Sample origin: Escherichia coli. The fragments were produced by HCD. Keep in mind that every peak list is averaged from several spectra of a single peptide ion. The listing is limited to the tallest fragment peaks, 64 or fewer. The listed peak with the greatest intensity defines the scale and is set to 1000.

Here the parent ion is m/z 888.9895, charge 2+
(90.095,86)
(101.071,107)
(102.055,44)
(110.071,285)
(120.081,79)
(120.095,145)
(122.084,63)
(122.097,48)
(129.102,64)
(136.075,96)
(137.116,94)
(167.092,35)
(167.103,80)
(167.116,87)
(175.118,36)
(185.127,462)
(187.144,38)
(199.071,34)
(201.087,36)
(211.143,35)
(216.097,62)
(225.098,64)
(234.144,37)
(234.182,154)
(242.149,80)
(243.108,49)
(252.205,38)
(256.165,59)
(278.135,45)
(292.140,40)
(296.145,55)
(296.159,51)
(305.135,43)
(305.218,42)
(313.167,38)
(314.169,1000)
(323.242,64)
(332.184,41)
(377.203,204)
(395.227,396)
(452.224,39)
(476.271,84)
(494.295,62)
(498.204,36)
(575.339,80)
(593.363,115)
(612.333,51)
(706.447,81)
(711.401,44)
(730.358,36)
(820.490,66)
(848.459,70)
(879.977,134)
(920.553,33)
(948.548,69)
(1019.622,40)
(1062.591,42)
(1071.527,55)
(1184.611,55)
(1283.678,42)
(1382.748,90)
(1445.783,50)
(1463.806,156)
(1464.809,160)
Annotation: 185.13 y1 +R[Label:13C(6)15N(4)]; 314.17 y2 +E; 730.36 y6; 1071.53 y9 +NQV; 1184.61 y10 +I; 1283.68 y11 +V; 1382.75 y12 +V; 395.23 b3 +R[Label:13C(6)15N(4)]ID; 494.30 b4 +V; 593.36 b5 +V; 706.45 b6 +I; 820.49 b7 +N; 948.55 b8 +Q; 1463.81 b13; 167.12 y1-H2O; 296.16 y2-H2O; 1445.78 b13-H2O; 252.21 a2; 920.55 a8; 879.98 parent-H2O 2+; 243.11 internal NQ; 101.07 imm(Q); 102.06 imm(E); 1464.81 b13 M+1
Best match: R[Label:13C(6)15N(4)]IDVVINQVTISDER[Label:13C(6)15N(4)] (confidence 0.99)
Mods: a heavy SILAC label on R1 and a heavy SILAC label on R15
Molecular formula: C62[13C]12H129N15[15N]8O26
Theoretical neutral mass: 1775.9644 Da
Source protein: L-cystine-binding protein TcyJ (tcyJ, P0AEM9)
Protein's organism: Escherichia coli
Residues whose order the peaks leave open: R1-D3, T10-D13